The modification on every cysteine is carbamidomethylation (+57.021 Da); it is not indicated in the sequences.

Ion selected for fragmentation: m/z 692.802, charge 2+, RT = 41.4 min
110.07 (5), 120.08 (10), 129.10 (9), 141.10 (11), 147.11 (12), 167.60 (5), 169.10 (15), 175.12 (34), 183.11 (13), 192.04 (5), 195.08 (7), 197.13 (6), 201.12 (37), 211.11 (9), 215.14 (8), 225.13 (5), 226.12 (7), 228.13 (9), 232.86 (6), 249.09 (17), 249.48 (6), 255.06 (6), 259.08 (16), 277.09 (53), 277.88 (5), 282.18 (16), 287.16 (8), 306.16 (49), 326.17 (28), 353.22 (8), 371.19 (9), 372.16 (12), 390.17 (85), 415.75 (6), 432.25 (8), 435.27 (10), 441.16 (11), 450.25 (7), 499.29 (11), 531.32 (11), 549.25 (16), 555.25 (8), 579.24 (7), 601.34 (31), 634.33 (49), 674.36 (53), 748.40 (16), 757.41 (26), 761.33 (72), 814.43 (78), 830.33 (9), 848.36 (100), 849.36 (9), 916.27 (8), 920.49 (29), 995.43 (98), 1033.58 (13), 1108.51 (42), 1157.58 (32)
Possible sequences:
- M[+15.9949]ELFSPDQDMR 99%
Monoisotopic mass: 1383.5799 Da; Share of listed intensity explained: 49%; Bond coverage: 7 of 10; Organism: Homo sapiens
Interpreted peaks: 120.08 immonium F; 175.12 y1+; 249.09 a2+; 259.08 b2-H2O+; 277.09 b2+; 306.16 y2+; 326.17 b3-CH4SO+; 372.16 b3-H2O+; 390.17 b3+; 549.25 y4+; 761.33 y6+; 848.36 y7+; 995.43 y8+; 1108.51 y9+

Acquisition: This one is from Homo sapiens. The fragments were produced by HCD.